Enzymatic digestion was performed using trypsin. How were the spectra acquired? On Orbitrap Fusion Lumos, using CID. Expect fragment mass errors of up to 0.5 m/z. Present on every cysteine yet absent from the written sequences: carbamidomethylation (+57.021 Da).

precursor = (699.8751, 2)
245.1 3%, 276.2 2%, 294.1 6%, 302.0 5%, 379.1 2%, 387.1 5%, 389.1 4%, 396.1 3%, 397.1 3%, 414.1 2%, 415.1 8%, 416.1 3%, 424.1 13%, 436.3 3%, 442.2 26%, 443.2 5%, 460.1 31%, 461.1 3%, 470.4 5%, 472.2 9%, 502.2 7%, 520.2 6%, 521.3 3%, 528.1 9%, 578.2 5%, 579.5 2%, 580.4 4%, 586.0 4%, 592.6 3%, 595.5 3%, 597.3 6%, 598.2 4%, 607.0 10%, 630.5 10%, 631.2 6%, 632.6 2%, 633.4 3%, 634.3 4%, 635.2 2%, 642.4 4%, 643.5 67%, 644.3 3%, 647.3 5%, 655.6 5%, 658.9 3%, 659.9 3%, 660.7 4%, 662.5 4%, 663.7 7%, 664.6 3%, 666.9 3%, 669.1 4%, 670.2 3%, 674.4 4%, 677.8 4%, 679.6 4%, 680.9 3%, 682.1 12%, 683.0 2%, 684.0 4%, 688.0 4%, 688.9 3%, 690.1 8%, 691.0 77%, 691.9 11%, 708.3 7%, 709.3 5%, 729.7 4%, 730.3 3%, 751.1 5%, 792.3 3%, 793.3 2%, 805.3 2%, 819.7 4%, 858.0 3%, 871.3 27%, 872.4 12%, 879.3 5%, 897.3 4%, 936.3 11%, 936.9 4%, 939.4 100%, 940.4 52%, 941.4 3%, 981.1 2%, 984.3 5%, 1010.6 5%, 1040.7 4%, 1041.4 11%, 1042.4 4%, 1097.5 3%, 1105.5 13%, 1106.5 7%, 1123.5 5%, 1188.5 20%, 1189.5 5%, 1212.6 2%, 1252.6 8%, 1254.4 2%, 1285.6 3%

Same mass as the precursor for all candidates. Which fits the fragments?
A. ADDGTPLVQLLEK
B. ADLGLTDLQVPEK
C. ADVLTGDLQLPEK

A fits best.

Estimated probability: 0.99
Peak labels: y2 (276.2) | y3 (389.1) | y4 (502.2) | y5 (630.5) | y8 (939.4) | y9 (1040.7) | y10 (1097.5) | y11 (1212.6) | y11^2 (607.0) | b3 (302.0) | b5 (460.1) | b10 (1010.6) | b11 (1123.5) | b12 (1252.6) | b5-H2O (442.2) | b11-H2O (1105.5) | prec-H2O^2 (691.0) | b5-H2O M+1 (443.2) | b5 M+1 (461.1) | y8 M+1 (940.4)